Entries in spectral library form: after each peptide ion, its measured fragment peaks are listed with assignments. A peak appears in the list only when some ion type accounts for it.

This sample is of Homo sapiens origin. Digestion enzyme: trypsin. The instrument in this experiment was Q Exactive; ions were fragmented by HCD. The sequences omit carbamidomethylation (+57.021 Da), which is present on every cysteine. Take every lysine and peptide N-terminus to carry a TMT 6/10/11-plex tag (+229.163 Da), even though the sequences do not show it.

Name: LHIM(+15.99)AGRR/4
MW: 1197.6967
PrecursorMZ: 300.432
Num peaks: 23
158.092 49 y1-NH3+
175.119 340 y1+
194.625 29 y3++
221.629 31 y4-NH3++
230.143 156 y4++
230.170 915 intact tag
240.660 183 b2++
271.661 759 y5-CH4SO++
284.431 69 p-CH4SO++++
284.683 41 p-CH4SO++++ iso1
286.157 34 y7+++
303.661 49 y5++
315.259 516 a1+
328.203 391 y6-CH4SO++
343.254 999 b1+
360.202 41 y6++
371.215 212 y3-NH3+
388.242 45 y3+
442.252 213 y4-NH3+
452.318 152 a2+
459.278 73 y4+
480.313 439 b2+
542.316 119 y5-CH4SO+
Confidence: firm, 99%

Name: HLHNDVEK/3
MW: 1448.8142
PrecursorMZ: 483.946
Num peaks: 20
230.077 43 int ND
230.170 928 intact tag
251.150 35 int LH
252.109 106 int HN
309.189 115 b3++
339.235 148 a1+
366.210 220 b4++
367.136 57 int HND
367.229 999 b1+
376.275 523 y1+
415.211 46 b5-NH3++
423.725 390 b5++
452.318 108 a2+
480.313 659 b2+
487.307 148 y2-H2O+
505.318 371 y2+
604.388 263 y3+
617.372 54 b3+
719.416 128 y4+
833.458 145 y5+
Confidence: firm, 99%

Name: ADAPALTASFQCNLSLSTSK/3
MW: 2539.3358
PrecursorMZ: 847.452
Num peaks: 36
120.081 473 immonium F
133.043 90 immonium C(cam)
207.113 116 int SF-CO
228.135 76 int NL
230.170 787 intact tag
235.108 76 int SF
275.081 118 int CN
276.134 164 int FQ
289.096 99 int QC
376.276 633 y1+
388.166 102 int CNL
416.234 537 b2+
459.276 68 a3+
463.308 471 y2+
487.272 604 b3+
564.355 439 y3+
584.324 97 b4+
627.366 141 a5+
651.388 884 y4+
655.361 999 b5+
740.452 136 a6+
764.472 413 y5+
768.445 880 b6+
851.501 823 y6+
869.493 323 b7+
922.520 121 b8-H2O+
940.531 305 b8+
964.589 133 y7+
999.566 63 a9+
1009.553 341 b9-H2O+
1027.563 281 b9+
1078.633 129 y8+
1156.619 151 b10-H2O+
1174.633 95 b10+
1238.658 136 y9+
1302.691 124 b11+
Confidence: firm, 99%

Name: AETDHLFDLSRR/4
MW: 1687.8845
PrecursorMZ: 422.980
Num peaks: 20
120.081 606 immonium F
158.092 128 y1-NH3+
175.119 753 y1+
230.170 632 intact tag
266.172 743 y4++
273.212 103 a1+
301.207 260 b1+
348.530 96 y8+++
383.191 96 b5-H2O++
392.195 267 b5++
397.219 331 y6++
401.226 209 y3-NH3+
402.253 64 a2+
430.251 313 b2+
453.761 501 y7++
514.310 82 y4-NH3+
531.296 114 b3+
629.337 176 y5-NH3+
646.324 999 b4+
765.374 85 b5-H2O+
Confidence: firm, 99%

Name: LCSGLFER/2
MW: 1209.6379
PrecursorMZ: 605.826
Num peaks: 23
120.081 338 immonium F
133.043 48 immonium C(cam)
158.092 158 y1-NH3+
175.119 761 y1+
230.170 999 intact tag
287.135 74 y2-NH3+
304.162 36 y2+
305.092 90 int CSG
315.260 300 a1+
343.254 256 b1+
418.175 83 int CSGL
434.203 46 y3-NH3+
503.285 138 b2+
562.323 43 a3+
590.319 98 b3+
621.334 47 y5+
647.338 570 b4+
708.368 129 y6+
732.429 290 a5+
760.422 541 b5+
868.399 354 y7+
879.500 96 a6+
907.491 165 b6+
Confidence: firm, 99%